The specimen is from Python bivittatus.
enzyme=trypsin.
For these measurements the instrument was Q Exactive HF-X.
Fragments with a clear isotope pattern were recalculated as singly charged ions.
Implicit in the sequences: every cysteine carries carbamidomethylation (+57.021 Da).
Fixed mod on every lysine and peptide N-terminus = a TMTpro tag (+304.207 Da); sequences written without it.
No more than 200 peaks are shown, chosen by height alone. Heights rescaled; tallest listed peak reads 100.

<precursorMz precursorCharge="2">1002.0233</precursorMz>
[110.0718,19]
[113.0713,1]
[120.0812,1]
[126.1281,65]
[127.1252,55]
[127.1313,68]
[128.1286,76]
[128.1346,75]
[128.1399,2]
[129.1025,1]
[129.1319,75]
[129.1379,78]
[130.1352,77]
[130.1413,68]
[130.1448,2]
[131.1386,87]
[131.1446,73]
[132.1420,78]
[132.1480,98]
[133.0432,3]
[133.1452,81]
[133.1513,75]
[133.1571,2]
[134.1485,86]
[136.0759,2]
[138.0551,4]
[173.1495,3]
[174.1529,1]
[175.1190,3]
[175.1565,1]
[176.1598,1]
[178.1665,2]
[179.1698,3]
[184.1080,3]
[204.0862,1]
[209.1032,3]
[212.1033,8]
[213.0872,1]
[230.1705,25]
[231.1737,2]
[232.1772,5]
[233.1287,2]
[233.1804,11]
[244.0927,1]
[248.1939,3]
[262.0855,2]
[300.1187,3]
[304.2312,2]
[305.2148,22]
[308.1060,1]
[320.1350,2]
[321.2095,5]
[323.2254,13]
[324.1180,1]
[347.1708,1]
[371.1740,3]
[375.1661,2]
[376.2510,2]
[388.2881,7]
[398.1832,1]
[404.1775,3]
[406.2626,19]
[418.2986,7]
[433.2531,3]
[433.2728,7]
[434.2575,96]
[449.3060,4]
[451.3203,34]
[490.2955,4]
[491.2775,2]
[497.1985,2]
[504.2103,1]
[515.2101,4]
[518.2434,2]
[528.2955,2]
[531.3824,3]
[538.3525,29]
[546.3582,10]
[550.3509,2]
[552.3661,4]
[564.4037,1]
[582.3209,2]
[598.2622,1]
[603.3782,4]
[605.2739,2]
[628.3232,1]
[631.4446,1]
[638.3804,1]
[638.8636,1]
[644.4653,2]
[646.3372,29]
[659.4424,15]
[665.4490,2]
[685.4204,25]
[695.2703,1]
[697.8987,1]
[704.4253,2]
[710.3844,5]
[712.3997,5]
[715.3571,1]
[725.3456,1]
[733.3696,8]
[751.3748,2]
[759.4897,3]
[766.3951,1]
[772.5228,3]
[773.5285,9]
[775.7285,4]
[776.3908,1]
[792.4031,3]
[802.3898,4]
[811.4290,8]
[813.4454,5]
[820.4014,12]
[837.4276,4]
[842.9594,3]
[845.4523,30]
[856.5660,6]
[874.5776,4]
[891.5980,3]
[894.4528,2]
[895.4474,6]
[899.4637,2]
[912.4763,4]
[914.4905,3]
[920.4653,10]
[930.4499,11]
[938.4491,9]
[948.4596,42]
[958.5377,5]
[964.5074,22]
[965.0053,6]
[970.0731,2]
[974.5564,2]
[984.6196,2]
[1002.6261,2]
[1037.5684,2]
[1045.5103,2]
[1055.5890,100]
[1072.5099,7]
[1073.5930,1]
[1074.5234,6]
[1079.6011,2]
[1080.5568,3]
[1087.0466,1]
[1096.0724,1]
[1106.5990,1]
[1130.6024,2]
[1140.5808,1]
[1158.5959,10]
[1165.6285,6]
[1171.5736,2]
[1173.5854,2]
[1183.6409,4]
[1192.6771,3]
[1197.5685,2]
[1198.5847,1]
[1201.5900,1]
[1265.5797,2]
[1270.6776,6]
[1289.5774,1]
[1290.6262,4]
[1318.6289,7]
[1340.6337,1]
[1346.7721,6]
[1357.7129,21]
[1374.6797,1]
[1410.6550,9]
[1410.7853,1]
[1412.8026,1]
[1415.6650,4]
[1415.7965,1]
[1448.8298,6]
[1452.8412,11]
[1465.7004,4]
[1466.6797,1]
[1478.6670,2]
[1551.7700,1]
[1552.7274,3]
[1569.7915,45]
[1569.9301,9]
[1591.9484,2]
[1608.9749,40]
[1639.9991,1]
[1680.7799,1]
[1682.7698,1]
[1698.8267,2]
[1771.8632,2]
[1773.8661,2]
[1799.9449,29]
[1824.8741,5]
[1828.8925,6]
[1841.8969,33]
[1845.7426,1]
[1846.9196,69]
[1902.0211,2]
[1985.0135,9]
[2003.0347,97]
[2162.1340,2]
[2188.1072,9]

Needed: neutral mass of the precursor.
M = (m/z − 1.00728) × 2 = 2002.032 Da.

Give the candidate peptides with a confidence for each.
{"EPDSSQPLCFSK": 0.99}

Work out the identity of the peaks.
{"451.32": "y1 +K", "538.35": "y2 +S", "685.42": "y3 +F", "845.45": "y4 +C", "958.54": "y5 +L", "1055.59": "y6 +P", "528.30": "y6++", "1183.64": "y7 +Q", "1270.68": "y8 +S", "1357.71": "y9 +S", "1569.79": "y11 +PD", "434.26": "b1 +E", "646.34": "b3 +PD", "733.37": "b4 +S", "820.40": "b5 +S", "948.46": "b6 +Q", "1045.51": "b7 +P", "1158.60": "b8 +L", "1318.63": "b9 +C", "1465.70": "b10 +F", "1552.73": "b11 +S", "1165.63": "y7-H2O", "1551.77": "y11-H2O", "776.39": "y11-H2O++", "628.32": "b3-H2O", "715.36": "b4-H2O", "802.39": "b5-H2O", "930.45": "b6-H2O", "1140.58": "b8-H2O", "406.26": "a1", "792.40": "a5", "920.47": "a6", "1130.60": "a8", "1290.63": "a9", "2003.03": "parent", "213.09": "int(PD)", "300.12": "int(PDS)", "308.11": "int(CF)", "371.17": "int(PLC)", "515.21": "int(PDSSQ)", "518.24": "int(PLCF)", "605.27": "int(PLCFS)", "120.08": "imm F", "133.04": "imm C(cam)", "305.21": "intact tag", "126.13": "reporter", "127.13": "reporter", "127.13": "reporter", "128.13": "reporter", "128.13": "reporter", "128.14": "reporter", "129.13": "reporter", "129.14": "reporter", "130.14": "reporter", "130.14": "reporter", "130.14": "reporter", "131.14": "reporter", "131.14": "reporter", "132.14": "reporter", "132.15": "reporter", "133.15": "reporter", "133.15": "reporter", "133.16": "reporter", "134.15": "reporter"}

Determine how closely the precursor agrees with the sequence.
The m/z should be 1002.0236 in theory, so the error is -0.3 ppm.

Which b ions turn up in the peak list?
b1, b3, b4, b5, b6, b7, b8, b9, b10 and b11.

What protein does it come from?
Mitochondrial mRNA pseudouridine synthase TRUB2 isoform X2 (TRUB2, A0A9F3QSD4), residues 182 to 193.